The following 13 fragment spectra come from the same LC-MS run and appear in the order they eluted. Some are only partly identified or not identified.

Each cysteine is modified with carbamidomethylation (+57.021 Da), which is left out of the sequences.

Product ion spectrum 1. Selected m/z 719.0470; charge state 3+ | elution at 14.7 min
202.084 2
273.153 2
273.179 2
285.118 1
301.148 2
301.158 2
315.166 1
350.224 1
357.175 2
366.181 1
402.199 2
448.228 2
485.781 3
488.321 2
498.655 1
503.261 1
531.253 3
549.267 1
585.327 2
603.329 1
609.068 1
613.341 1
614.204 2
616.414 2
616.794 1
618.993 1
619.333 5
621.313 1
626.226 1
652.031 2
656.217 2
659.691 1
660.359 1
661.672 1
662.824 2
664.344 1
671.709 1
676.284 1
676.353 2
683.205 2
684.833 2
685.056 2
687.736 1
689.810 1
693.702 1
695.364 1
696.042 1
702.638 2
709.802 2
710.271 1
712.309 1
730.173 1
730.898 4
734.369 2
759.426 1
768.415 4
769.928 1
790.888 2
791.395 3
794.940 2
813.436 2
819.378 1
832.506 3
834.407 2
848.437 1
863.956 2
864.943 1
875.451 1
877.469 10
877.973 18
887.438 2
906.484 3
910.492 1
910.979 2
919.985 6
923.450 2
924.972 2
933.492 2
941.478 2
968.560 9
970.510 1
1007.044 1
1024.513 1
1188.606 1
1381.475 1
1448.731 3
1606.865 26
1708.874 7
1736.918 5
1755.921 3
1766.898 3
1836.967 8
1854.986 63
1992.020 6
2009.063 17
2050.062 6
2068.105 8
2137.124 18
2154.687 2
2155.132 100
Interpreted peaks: [(488.321, "y4"), (616.414, "y5 +K"), (968.560, "y8 +HSQ"), (768.415, "y13^2"), (1606.865, "y14 +A"), (877.469, "y15^2 +F"), (1854.986, "y16 +T"), (2068.105, "y19 +GGV"), (202.084, "b3 +SGG"), (301.148, "b4 +V"), (402.199, "b5 +T"), (549.267, "b6 +F"), (662.824, "b13^2"), (834.407, "b16^2 +SQK"), (1766.898, "b17 +V"), (2009.063, "b19 +NK"), (759.426, "y13-H2O^2"), (794.940, "y14-H2O^2"), (1736.918, "y15-NH3"), (1836.967, "y16-H2O"), (2050.062, "y19-H2O"), (531.253, "b6-H2O"), (875.451, "b17-NH3^2"), (1992.020, "b19-NH3"), (2155.132, "precursor"), (315.166, "internal-GGVT"), (877.973, "y15^2 isotope")]
Putative peptide: SGGVTFAARPQDHSQKVNKK
How sure: 0.99
Next best: none in contention
Bond coverage: 12 of 19 | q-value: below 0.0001 | Protein's organism: Escherichia coli

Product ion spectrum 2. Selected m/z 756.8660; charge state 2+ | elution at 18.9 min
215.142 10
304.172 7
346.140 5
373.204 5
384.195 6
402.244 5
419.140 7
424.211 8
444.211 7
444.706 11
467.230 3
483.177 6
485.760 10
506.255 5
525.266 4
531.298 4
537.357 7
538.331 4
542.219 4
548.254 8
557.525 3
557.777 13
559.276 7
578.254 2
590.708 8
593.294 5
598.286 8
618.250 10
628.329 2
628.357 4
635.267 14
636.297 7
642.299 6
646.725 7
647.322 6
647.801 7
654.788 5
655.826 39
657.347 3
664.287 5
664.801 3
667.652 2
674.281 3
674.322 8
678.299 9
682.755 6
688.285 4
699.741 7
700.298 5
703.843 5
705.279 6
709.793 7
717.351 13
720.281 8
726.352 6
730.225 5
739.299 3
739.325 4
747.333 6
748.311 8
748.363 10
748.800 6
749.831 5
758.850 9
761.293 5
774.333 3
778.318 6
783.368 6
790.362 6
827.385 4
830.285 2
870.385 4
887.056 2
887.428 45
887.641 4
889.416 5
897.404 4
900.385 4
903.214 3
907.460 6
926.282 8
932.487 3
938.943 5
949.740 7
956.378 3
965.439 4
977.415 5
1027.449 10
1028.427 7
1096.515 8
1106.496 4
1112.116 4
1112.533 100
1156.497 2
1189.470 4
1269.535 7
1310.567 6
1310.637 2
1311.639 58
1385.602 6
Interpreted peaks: [(402.244, "y3 +INR"), (531.298, "y4 +E"), (790.362, "y7 +GSD"), (887.428, "y8 +P"), (444.211, "y8^2"), (1112.533, "y10 +PQ"), (1310.637, "y12 +PT"), (655.826, "y12^2"), (870.385, "y8-NH3"), (548.254, "y10-NH3^2"), (598.286, "y11-H2O^2"), (965.439, "b10-NH3"), (748.363, "precursor-NH3^2")]
Putative peptide: TTPTPQPGSDEINR
How sure: 0.90
Next best: none in contention
Bond coverage: 6 of 13 | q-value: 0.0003 | Protein's organism: Escherichia coli

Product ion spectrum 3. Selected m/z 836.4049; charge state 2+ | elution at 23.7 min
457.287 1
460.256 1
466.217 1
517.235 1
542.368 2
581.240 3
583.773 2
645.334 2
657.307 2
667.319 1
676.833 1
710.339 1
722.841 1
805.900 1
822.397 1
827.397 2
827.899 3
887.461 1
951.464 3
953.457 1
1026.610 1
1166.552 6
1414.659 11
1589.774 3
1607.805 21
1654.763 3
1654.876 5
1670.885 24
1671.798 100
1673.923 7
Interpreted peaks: [(581.240, "y5"), (951.464, "y8 +ELK"), (1166.552, "y10 +SQ"), (583.773, "y10^2"), (657.307, "y11^2 +F"), (1414.659, "y12 +T"), (517.235, "y5-CH4SO"), (645.334, "y6-CH4SO"), (887.461, "y8-CH4SO"), (667.319, "b13-NH3^2"), (827.397, "precursor-H2O^2"), (827.899, "precursor-NH3^2"), (1671.798, "precursor")]
Putative peptide: SGITFSQELKDSGM[Oxidation]R
How sure: 0.90
Next best: none in contention
Bond coverage: 5 of 14 | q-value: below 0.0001 | Protein's organism: Escherichia coli

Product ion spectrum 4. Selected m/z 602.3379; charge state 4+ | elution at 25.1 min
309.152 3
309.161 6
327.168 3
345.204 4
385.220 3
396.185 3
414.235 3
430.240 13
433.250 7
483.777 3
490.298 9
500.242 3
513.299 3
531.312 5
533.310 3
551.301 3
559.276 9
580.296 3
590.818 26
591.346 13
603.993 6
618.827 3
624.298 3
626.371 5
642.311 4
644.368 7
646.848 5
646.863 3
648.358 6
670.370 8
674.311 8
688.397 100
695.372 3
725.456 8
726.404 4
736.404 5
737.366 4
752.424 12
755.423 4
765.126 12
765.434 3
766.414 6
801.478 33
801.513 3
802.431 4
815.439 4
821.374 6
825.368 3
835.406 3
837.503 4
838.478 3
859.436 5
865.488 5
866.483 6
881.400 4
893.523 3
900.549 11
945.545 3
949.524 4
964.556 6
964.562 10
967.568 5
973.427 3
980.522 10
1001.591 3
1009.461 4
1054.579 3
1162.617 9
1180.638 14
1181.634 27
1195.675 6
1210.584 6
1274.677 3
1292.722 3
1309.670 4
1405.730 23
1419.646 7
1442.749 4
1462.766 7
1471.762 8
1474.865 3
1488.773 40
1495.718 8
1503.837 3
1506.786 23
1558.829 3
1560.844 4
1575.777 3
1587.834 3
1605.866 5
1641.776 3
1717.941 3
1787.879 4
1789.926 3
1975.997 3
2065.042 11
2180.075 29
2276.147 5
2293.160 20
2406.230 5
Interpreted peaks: [(490.298, "y4"), (591.346, "y5 +T"), (688.397, "y6 +P"), (801.478, "y7 +L"), (900.549, "y8 +V"), (1001.591, "y9 +T"), (766.414, "b7"), (865.488, "b8 +V"), (433.250, "b8^2"), (964.556, "b9 +V"), (533.310, "b10^2 +T"), (1180.638, "b11 +D"), (590.818, "b11^2"), (1405.730, "b13 +PQ"), (1506.786, "b14 +T"), (1605.866, "b15 +V"), (1162.617, "b11-H2O"), (1488.773, "b14-H2O"), (1587.834, "b15-H2O"), (327.168, "internal-PQT")]
Putative peptide: VKKHESGVVTDPQTVLPTTTLR
How sure: 0.99
Next best: none in contention
Bond coverage: 11 of 21 | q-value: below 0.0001 | Protein's organism: Escherichia coli
Likely also present: LVKGEVVASTFDEPASR, charge 3, m/z 602.32; its peaks: y4 430.240, y6 674.311, b7 725.456, y7 821.374, y9 1009.461

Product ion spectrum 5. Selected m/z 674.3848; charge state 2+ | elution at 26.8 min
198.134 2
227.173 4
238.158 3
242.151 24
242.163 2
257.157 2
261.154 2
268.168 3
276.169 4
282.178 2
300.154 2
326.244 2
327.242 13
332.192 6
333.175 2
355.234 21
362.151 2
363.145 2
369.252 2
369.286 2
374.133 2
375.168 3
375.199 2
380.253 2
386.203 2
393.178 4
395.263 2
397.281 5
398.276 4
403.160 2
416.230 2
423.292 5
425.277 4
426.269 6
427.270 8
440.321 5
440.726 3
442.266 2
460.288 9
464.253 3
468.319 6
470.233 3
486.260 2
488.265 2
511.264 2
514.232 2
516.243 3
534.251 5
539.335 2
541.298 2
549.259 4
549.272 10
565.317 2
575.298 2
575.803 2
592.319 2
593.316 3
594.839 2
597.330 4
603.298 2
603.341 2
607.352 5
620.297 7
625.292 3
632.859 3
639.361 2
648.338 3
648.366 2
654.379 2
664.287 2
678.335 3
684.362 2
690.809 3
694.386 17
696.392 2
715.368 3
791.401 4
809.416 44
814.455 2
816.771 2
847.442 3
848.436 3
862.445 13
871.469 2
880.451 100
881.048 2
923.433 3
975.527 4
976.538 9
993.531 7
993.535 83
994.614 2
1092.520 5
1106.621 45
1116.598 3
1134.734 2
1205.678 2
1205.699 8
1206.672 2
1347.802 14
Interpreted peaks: [(261.154, "y3 +GGK"), (332.192, "y4 +A"), (460.288, "y5 +K"), (607.352, "y6 +F"), (694.386, "y7 +S"), (809.416, "y8 +D"), (880.451, "y9 +A"), (440.726, "y9^2"), (993.535, "y10 +L"), (1106.621, "y11 +L"), (1205.699, "y12 +V"), (603.341, "y12^2"), (242.151, "b3 +AAV"), (355.234, "b4 +L"), (468.319, "b5 +L"), (654.379, "b7 +AD"), (791.401, "y8-H2O"), (862.445, "y9-H2O"), (975.527, "y10-H2O"), (488.265, "y10-H2O^2"), (594.839, "y12-NH3^2"), (592.319, "b13-H2O^2"), (440.321, "a5"), (227.173, "internal-LL"), (276.169, "internal-FK"), (300.154, "internal-LAD"), (326.244, "internal-VLL"), (397.281, "internal-AVLL")]
Putative peptide: AAVLLADSFKAGGK
How sure: 0.99
Next best: none in contention
Bond coverage: 10 of 13 | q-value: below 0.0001 | Protein's organism: Escherichia coli

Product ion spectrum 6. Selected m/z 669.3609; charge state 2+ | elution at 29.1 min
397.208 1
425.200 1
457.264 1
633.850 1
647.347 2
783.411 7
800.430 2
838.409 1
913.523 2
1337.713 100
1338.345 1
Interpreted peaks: [(800.430, "y7"), (913.523, "y8 +L"), (457.264, "y8^2"), (425.200, "b4"), (783.411, "y7-NH3"), (397.208, "a4"), (1337.713, "precursor")]
Putative peptide: [Gln->pyro-Glu]-QLAELPRAETAR
How sure: 0.60
Next best: none in contention

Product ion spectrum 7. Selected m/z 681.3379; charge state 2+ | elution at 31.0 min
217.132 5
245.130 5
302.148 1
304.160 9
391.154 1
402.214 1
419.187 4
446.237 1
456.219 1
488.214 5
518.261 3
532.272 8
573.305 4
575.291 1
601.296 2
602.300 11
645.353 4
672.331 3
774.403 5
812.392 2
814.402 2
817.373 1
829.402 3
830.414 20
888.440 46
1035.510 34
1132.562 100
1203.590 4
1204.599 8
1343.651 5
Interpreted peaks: [(304.160, "y2 +ER"), (888.440, "y8"), (1035.510, "y9 +F"), (518.261, "y9^2"), (1132.562, "y10 +P"), (602.300, "b6"), (814.402, "y7-NH3"), (456.219, "b4-H2O"), (672.331, "precursor-H2O^2"), (217.132, "internal-PF-CO"), (245.130, "internal-PF"), (302.148, "internal-PFG")]
Putative peptide: TQPFGAVLDEER
How sure: 0.60
Next best: TQFPGAVLDEER (confidence 0.10)

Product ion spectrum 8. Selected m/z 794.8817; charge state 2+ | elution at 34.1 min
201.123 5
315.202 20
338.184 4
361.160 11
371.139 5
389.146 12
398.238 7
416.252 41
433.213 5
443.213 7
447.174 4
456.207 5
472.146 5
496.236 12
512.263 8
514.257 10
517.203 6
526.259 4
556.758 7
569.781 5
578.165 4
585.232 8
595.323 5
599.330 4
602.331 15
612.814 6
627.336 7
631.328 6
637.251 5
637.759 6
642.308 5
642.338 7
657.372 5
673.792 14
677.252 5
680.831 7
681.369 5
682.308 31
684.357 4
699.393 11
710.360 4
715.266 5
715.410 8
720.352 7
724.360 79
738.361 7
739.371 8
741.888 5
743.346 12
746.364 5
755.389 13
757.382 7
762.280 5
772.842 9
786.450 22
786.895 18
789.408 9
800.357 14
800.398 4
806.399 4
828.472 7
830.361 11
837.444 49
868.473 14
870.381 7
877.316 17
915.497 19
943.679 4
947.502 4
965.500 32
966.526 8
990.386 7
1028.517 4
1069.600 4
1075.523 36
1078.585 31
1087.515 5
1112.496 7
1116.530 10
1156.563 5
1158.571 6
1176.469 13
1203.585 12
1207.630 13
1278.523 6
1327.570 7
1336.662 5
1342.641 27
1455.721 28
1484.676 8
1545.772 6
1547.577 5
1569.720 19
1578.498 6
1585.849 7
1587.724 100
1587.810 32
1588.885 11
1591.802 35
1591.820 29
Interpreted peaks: [(433.213, "y3 +WLD"), (800.357, "y6 +HTE"), (680.831, "y11^2"), (642.338, "b6"), (789.408, "b7 +F"), (514.257, "b9^2 +HT"), (1156.563, "b10 +E"), (1342.641, "b11 +W"), (1455.721, "b12 +L"), (526.259, "b5-NH3"), (569.781, "b10-H2O^2"), (201.123, "a2")]
Putative peptide: IDKEGVFHTEWLD
How sure: 0.90
Next best: none in contention
Bond coverage: 7 of 12 | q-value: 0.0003 | Protein's organism: Escherichia coli

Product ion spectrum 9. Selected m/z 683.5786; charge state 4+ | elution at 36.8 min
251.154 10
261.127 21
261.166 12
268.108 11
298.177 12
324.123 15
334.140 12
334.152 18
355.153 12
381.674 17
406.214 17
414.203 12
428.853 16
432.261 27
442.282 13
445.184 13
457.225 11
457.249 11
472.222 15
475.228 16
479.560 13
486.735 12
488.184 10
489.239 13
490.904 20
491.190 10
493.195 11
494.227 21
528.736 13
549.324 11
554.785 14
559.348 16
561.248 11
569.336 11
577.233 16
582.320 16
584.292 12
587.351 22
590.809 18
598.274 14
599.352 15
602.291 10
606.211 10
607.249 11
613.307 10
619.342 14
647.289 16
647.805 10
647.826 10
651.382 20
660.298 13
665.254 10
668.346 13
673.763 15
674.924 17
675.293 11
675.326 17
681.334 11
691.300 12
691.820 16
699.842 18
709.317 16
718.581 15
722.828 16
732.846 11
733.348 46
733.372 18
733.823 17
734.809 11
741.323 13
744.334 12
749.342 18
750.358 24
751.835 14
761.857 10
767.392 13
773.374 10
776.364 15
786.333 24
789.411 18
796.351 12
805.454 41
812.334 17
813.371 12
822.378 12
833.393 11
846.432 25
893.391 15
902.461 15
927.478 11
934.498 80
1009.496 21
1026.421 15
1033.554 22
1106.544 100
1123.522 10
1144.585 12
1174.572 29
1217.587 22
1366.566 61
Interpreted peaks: [(432.261, "y3 +WVK"), (733.348, "y6 +DGE"), (846.432, "y7 +I"), (1009.496, "y8 +Y"), (1106.544, "y9 +P"), (749.342, "b13^2"), (813.371, "b14^2 +Q"), (1217.587, "y10-NH3"), (1026.421, "b9-H2O")]
Putative peptide: NNDTVHDFTKDPIQPYIDGEWVK
How sure: 0.90
Next best: none in contention
Bond coverage: 6 of 22 | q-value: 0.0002 | Protein's organism: Escherichia coli

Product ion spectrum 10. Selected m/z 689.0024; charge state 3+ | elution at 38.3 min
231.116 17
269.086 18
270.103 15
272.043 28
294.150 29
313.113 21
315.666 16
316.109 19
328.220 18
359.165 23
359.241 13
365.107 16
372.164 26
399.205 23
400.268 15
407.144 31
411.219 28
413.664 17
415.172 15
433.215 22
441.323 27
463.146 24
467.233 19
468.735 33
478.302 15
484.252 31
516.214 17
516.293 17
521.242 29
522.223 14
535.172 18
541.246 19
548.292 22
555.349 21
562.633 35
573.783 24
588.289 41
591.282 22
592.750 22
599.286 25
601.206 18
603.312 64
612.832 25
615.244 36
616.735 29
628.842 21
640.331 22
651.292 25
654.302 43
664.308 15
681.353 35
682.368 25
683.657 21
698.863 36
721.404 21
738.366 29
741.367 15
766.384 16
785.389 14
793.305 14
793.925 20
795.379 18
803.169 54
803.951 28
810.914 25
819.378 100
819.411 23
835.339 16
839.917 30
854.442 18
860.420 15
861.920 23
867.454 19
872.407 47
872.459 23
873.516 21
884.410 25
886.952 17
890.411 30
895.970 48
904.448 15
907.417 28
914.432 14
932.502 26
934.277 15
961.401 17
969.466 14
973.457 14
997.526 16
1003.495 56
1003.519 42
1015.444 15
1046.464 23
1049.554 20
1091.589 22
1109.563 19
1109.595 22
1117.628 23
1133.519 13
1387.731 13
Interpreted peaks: [(603.312, "y5"), (819.378, "y7 +SE"), (890.411, "y8 +A"), (1003.495, "y9 +I"), (681.353, "y12^2 +MKV"), (835.339, "b7"), (588.289, "b10^2 +KVI"), (872.407, "y8-H2O"), (886.952, "y16-NH3^2"), (372.164, "b3-NH3")]
Putative peptide: QM[Oxidation]LGEEMKVIASELGEER
How sure: 0.65
Next best: QMLGEEM[Oxidation]KVIASELGEER (confidence 0.25)
Protein's organism: Escherichia coli

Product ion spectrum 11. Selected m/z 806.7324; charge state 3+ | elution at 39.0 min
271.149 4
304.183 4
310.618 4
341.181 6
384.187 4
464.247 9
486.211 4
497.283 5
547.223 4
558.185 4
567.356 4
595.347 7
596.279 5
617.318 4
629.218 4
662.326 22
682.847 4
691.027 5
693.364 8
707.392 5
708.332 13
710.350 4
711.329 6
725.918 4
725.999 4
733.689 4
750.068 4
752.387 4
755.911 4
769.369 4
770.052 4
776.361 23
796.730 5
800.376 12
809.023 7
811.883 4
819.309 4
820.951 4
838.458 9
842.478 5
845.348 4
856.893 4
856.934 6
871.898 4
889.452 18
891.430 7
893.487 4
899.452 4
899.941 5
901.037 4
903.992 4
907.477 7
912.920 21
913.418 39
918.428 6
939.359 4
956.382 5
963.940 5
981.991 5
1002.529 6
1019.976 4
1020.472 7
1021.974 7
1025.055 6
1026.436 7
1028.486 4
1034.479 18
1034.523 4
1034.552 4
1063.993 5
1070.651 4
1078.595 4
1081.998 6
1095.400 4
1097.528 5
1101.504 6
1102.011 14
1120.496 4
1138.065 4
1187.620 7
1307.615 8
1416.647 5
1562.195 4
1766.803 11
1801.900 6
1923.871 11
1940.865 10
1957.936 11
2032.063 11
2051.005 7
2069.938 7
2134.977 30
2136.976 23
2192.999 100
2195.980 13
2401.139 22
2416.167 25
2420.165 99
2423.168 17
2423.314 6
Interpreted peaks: [(662.326, "y5"), (776.361, "y6 +N"), (889.452, "y7 +I"), (1002.529, "y8 +L"), (1187.620, "y10 +GQ"), (693.364, "y12^2 +PT"), (899.452, "y16^2"), (1957.936, "y17 +C"), (708.332, "b6"), (1416.647, "b13"), (1940.865, "y17-NH3"), (1019.976, "y18-H2O^2"), (1020.472, "y18-NH3^2"), (1101.504, "y19-H2O^2"), (1102.011, "y19-NH3^2")]
Putative peptide: VVYVCSPNNPTGQLINPQDFR
How sure: 0.90
Next best: none in contention
Bond coverage: 9 of 20 | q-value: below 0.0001 | Protein's organism: Escherichia coli

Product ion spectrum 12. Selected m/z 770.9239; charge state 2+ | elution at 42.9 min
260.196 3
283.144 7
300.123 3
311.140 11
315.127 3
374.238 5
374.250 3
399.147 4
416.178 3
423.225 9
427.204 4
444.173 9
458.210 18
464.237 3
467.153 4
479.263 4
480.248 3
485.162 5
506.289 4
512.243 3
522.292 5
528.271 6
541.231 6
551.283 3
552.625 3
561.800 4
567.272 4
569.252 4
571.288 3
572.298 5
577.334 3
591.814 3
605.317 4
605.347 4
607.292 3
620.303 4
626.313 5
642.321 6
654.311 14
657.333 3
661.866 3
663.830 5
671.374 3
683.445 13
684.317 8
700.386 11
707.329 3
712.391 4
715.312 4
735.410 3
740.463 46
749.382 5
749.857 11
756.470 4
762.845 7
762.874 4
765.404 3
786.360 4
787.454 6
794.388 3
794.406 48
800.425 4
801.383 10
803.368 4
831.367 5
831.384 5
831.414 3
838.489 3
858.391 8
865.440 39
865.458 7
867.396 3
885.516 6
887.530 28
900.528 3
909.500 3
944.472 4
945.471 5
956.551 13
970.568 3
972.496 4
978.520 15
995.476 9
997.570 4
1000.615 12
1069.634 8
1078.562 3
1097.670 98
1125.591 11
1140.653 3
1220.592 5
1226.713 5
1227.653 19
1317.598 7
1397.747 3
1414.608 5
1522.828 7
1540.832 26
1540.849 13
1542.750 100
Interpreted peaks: [(260.196, "y2 +IK"), (374.238, "y3 +N"), (683.445, "y6 +PVL"), (740.463, "y7 +G"), (887.530, "y8 +F"), (1000.615, "y9 +L"), (1097.670, "y10 +P"), (1226.713, "y11 +E"), (671.374, "y12^2 +D"), (735.410, "y14^2 +AG"), (315.127, "b4"), (444.173, "b5 +E"), (541.231, "b6 +P"), (654.311, "b7 +L"), (801.383, "b8 +F"), (858.391, "b9 +G"), (605.347, "y11-NH3^2"), (416.178, "a5"), (626.313, "a7"), (1540.832, "precursor"), (399.147, "internal-GDEP")]
Putative peptide: AAGDEPLFGPVLNIK
How sure: 0.99
Next best: none in contention
Bond coverage: 10 of 14 | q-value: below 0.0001 | Protein's organism: Escherichia coli

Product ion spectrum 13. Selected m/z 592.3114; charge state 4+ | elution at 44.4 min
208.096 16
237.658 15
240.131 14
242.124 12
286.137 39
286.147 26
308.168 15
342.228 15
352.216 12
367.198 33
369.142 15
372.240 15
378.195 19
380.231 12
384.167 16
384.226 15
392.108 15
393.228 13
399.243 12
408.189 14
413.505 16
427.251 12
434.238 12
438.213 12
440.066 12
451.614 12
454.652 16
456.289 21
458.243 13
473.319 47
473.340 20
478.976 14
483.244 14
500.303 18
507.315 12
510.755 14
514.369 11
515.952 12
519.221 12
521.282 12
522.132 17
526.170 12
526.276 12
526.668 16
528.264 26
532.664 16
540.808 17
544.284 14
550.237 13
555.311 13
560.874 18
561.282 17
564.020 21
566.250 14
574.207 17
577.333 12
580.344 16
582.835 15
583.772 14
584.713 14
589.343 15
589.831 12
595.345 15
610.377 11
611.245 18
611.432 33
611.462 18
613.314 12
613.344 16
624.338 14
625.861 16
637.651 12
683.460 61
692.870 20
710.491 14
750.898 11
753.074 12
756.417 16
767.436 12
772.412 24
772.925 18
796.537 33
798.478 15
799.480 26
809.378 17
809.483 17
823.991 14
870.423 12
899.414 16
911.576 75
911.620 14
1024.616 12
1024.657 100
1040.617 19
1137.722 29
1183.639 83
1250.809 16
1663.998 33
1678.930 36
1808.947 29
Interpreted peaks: [(473.319, "y4"), (683.460, "y6 +PI"), (342.228, "y6^2"), (798.478, "y7 +D"), (911.576, "y8 +L"), (456.289, "y8^2"), (1040.617, "y9 +E"), (589.343, "y10^2 +H"), (393.228, "y10^3"), (1808.947, "y16"), (580.344, "y10-H2O^2")]
Putative peptide: DVTIEEFNAVAHELDPIVAKR
How sure: 0.90
Next best: none in contention
Bond coverage: 7 of 20 | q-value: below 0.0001 | Protein's organism: Escherichia coli

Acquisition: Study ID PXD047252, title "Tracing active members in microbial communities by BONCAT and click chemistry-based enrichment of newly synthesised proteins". Organisms in this study: Saccharomyces cerevisiae and Escherichia coli str. K-12 substr. W3110. Sample details: extract: newly synthesised protein eluate (amino acid-blocked streptavidin beads). The digestion used trypsin. Instrument = Bruker Daltonics timsTOF series.